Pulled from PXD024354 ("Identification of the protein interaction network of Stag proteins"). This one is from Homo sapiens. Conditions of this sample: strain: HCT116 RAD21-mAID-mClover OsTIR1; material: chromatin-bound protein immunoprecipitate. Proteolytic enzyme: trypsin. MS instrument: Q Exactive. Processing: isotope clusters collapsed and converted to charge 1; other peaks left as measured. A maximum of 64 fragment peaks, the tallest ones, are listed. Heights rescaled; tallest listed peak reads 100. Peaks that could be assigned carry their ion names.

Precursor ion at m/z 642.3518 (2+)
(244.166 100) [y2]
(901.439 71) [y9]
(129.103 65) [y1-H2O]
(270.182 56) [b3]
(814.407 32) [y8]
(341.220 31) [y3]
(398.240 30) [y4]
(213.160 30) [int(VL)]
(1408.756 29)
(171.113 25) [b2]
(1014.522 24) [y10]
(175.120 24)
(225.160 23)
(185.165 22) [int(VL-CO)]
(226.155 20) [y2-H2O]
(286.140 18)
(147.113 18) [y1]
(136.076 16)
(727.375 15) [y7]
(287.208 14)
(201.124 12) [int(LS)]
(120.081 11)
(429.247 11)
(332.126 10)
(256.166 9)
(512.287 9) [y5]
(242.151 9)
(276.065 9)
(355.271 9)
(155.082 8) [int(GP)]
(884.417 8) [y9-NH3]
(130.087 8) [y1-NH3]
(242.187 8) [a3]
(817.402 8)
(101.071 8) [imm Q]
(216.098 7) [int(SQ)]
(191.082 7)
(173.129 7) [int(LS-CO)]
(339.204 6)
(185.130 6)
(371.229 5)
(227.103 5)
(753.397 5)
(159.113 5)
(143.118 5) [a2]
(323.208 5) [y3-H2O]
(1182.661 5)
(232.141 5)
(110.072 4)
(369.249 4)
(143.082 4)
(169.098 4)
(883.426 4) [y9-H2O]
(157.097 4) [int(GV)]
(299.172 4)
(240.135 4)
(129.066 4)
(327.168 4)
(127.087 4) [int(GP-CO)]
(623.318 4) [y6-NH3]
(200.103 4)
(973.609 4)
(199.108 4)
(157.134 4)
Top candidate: LGVLSSSQNGPPK
ID confidence: 99%
Mods: none; Theoretical neutral mass: 1282.6881 Da; Precursor error: +0.7 ppm; Bonds covered: 10 of 12; Measured neutral mass: 1282.689 Da; Residues the ladder does not order: L1-G2, S7-Q8